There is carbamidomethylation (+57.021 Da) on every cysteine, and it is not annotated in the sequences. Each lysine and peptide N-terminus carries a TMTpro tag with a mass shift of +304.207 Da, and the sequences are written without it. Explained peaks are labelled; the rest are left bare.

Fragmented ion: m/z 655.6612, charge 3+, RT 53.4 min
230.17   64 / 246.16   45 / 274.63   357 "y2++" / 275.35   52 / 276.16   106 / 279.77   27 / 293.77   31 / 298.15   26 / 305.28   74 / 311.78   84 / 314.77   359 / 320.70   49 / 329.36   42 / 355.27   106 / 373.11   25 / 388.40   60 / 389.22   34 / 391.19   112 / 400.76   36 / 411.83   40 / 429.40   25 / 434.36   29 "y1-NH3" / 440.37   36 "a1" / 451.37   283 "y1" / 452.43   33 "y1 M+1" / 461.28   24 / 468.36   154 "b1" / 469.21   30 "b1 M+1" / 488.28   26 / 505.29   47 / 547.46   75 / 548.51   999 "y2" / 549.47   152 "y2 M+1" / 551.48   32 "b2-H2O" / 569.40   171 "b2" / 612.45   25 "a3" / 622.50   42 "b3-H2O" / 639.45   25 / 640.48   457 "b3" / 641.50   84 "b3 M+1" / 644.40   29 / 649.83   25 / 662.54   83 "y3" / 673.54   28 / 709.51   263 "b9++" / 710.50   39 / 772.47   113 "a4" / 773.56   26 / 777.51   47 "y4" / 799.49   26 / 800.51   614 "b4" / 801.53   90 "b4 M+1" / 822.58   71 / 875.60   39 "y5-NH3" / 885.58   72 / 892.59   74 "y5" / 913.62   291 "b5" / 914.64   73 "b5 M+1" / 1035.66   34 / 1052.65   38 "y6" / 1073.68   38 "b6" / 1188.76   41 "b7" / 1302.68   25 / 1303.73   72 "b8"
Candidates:
1. YTACLCDDNPK (confidence 99%)
PTMs: only the fixed ones
Monoisotopic mass: 1963.9629 Da
Backbone bonds with an ion: 10 of 10
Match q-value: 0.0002

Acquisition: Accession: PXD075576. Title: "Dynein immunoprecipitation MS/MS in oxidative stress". Species: Homo sapiens. Proteolysis: trypsin. Data were collected with HCD fragmentation on Orbitrap Eclipse. Fragment masses are of low resolution, good to about 0.5 m/z.